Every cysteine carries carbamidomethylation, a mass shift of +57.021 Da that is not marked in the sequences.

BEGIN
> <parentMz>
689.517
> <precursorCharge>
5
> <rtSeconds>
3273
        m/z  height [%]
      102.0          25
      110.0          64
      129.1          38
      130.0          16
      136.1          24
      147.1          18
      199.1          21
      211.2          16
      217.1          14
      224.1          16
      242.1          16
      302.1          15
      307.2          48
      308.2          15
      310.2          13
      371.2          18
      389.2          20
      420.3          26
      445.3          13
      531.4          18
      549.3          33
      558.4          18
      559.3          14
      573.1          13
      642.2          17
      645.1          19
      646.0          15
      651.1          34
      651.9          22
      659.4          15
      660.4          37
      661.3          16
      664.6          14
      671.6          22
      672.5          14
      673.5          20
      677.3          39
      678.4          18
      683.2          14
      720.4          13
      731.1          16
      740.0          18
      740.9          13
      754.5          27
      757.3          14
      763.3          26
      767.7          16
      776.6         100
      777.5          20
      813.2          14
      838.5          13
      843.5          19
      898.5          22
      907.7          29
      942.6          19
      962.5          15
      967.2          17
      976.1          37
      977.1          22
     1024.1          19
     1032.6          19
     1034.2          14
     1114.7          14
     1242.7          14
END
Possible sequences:
#1 ESEKENYLSEHCPPLHIPGSM(+15.99)SEVQELCK (near certain, 99%)
Monoisotopic mass: 3442.5479 Da | Matched intensity: 51% | Bond coverage: 10 of 28 | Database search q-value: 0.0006 | Protein: Troponin I, fast skeletal muscle (Tnni2, P13412) | Residues: 38-66 | Protein's organism: Mus musculus | Neutral mass: 3442.549 Da | Residues the ladder does not order: E1-S2, E3-L15, P18-E23
Fragment ions: 102.0 (a1), 110.0 (imm(H)), 129.1 (y1-H2O), 136.1 (imm(Y)), 147.1 (y1), 199.1 (b2-H2O), 217.1 (b2), 307.2 (y2), 420.3 (y3), 531.4 (y4-H2O), 549.3 (y4), 651.1 (b16³⁺), 660.4 (y5-NH3), 661.3 (y5-NH3 isotope), 677.3 (y5), 678.4 (y5 isotope), 776.6 (y6), 777.5 (y6 isotope), 898.5 (b15-H2O²⁺), 907.7 (b15²⁺), 967.2 (b16-H2O²⁺), 976.1 (b16²⁺), 1032.6 (b17²⁺)

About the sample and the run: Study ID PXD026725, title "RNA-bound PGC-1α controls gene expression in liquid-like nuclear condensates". Material from Mus musculus was analysed. The digestion used trypsin. Fragments were measured at unit resolution, so match them within 0.5 m/z.